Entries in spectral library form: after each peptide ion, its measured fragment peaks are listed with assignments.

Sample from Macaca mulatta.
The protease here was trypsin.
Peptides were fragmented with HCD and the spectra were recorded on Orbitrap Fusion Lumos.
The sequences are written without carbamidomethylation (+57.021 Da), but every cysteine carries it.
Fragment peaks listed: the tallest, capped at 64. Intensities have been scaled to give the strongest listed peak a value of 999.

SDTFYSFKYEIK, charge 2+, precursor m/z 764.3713
129.102 389 y1-18
130.086 109 y1-17
136.076 161 imm(Y)
147.113 201 y1
155.944 45
159.091 54
172.301 51
178.196 90
178.214 999
178.230 90
203.066 177 b2
221.129 98
260.198 185 y2
276.173 61 int FK
286.104 248 b3-18
286.137 67
304.115 206 b3
433.171 124 b4-18
539.286 82 y8^2+
552.309 125 y4
612.823 84 y9^2+
655.308 76
663.345 74 y10^2+
663.843 78 y10^2+ iso1
818.370 73
827.458 159 y6
914.498 338 y7
931.460 101
932.434 76
943.497 61
1077.562 437 y8
1224.623 117 y9
1243.553 88
1268.547 88 b10
1269.574 98
Certainty: 0.99

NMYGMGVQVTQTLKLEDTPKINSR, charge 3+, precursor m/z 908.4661
170.092 565
175.120 95 y1
178.209 745
218.096 770 a2
235.144 71
246.091 541 b2
285.157 96 int GVQ
310.292 69
376.197 155 y3
409.155 398 b3
466.173 177 b4
521.216 124
649.311 98
694.505 92
710.060 93
714.423 280 y6
758.427 97
815.473 644 y7
827.096 102
854.365 106
872.482 263 y15^2+
922.013 240 y16^2+
930.504 179 y8
931.485 121
977.538 223 y17-17^2+
986.050 529 y17^2+
1035.589 158 y18^2+
1055.564 95 y19-17^2+
1056.083 122
1059.536 275 y9
1064.090 557 y19^2+
1073.768 89
1129.608 288 y20^2+
1149.623 124 y21-17^2+
1158.119 642 y21^2+
1158.623 999 y21^2+ iso1
1172.623 438 y10
1239.659 628 y22^2+
1300.712 261 y11
1413.799 179 y12
1500.772 128
1514.861 162 y13
1515.816 112
1642.901 160 y14
1743.944 179 y15
1744.971 179
Certainty: 0.99